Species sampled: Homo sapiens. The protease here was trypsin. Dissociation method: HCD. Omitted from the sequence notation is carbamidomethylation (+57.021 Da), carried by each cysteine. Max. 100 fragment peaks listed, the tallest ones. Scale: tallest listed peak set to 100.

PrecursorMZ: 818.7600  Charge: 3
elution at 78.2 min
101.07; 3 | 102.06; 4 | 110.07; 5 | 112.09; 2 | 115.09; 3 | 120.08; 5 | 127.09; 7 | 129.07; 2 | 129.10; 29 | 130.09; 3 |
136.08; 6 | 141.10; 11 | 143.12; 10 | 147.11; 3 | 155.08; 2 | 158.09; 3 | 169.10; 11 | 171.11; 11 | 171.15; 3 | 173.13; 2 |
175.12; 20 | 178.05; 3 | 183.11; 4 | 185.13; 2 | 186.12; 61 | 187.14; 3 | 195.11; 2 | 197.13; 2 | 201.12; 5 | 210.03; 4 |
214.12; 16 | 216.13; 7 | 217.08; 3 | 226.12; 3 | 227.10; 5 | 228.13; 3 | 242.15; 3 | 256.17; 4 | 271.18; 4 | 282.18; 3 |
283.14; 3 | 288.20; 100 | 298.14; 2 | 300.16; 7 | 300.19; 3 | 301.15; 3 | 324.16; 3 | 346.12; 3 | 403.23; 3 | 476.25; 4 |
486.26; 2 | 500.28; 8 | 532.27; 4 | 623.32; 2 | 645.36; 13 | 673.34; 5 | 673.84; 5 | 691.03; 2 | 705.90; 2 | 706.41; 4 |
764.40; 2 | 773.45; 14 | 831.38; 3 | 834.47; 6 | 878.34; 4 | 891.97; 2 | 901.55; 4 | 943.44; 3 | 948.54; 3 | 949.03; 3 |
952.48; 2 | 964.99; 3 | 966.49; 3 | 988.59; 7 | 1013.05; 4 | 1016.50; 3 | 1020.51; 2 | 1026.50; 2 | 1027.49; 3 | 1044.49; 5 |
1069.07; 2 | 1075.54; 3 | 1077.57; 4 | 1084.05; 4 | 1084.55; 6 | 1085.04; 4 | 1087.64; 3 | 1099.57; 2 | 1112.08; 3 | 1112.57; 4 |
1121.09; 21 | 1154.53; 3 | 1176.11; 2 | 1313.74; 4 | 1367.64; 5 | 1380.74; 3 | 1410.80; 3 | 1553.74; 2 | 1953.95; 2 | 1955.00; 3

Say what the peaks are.
y1 at 175.12; y2 at 288.20; y3 at 403.23; y4 at 532.27; y5 at 645.36; y6 at 773.45; y7 at 901.55; y8 at 988.59; y9 at 1087.64; y11 at 1313.74; y12 at 1410.80; y12²⁺ at 705.90; y14²⁺ at 834.47; y16²⁺ at 948.54; y17²⁺ at 1013.05; y18²⁺ at 1077.57; y19²⁺ at 1121.09; b2 at 214.12; b3 at 301.15; b8 at 943.44; b9 at 1044.49; b12 at 1367.64; b14 at 1553.74; b19²⁺ at 1084.05; y1-NH3 at 158.09; y2-NH3 at 271.18; y18-NH3²⁺ at 1069.07; y19-H2O²⁺ at 1112.08; y19-NH3²⁺ at 1112.57; b3-H2O at 283.14; b19-NH3²⁺ at 1075.54; a2 at 186.12; a9 at 1016.50; int PP at 195.11; int SK at 216.13; int SE at 217.08; int PE at 227.10; int PPE at 324.16; int SEE at 346.12; int KLED at 486.26; immonium E at 102.06; immonium R-NH3 at 112.09; b19²⁺+i at 1084.55

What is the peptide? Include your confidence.
NVSEELDRTPPEVSKKLEDIR
P(correct): 0.90
Lower-ranked matches: nothing close